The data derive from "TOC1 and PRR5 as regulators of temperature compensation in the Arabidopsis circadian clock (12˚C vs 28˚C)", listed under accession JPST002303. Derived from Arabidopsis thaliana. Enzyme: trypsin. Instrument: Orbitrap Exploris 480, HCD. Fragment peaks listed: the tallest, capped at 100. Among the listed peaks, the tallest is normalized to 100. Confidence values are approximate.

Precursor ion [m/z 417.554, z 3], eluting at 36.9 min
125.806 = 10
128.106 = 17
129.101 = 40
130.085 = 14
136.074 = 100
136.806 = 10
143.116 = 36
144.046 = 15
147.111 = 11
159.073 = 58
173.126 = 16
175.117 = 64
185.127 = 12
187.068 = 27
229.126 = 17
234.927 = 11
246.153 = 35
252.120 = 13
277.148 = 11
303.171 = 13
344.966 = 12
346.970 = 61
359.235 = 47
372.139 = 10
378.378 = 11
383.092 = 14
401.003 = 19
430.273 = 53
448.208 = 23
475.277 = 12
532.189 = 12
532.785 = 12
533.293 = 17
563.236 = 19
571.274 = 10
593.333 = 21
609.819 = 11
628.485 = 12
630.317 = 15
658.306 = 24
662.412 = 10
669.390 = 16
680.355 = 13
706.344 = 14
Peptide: DADRLSYALAR
Match confidence: 0.99
Mods: none
Molecular formula: C53H87N17O18
Matched intensity: 51%
Cleavages seen: 8 of 10
Observed mass: 1249.640 Da
Residues whose order the peaks leave open: D1-A2, R4-L5
Peaks accounted for:
175.117  y1
246.153  y2
359.235  y3
430.273  y4
593.333  y5
475.277  y8²⁺
532.785  y9²⁺
187.068  b2
571.274  b5
658.306  b6
229.126  y2-NH3
159.073  a2
630.317  a6
185.127  internal AL
136.074  immonium Y